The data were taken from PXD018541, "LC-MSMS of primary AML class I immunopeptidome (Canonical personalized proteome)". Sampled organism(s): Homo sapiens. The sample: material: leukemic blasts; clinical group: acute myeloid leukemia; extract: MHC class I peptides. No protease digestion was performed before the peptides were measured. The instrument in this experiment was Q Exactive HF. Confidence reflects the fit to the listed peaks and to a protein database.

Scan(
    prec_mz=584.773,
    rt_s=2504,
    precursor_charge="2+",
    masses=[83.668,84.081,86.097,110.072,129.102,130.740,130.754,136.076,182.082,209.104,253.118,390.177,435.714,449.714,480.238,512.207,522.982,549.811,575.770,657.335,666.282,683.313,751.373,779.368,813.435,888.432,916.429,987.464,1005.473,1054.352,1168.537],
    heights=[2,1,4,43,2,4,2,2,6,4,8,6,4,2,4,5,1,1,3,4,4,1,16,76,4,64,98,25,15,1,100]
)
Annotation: y1 = 182.082, y2 = 253.118, y3 = 390.177, y6 = 657.335, y7 = 813.435, b4 = 512.207, b6 = 666.282, b7 = 779.368, b8 = 916.429, b9 = 987.464, b8-H2O++ = 449.714, a7 = 751.373, a8 = 888.432, parent-H2O++ = 575.770, parent = 1168.537, internal-HA = 209.104, imm(L/I) = 86.097, imm(H) = 110.072, imm(Y) = 136.076
Possible identities:
1. (pyro)-QEDRPGLHAY	99%
Explained intensity: 93%
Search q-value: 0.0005
Source protein: Lymphocyte-specific protein 1 (LSP1, P33241)
Observed mass: 1167.531 Da
Stretches of unproven order: Q1-D3, P5-G6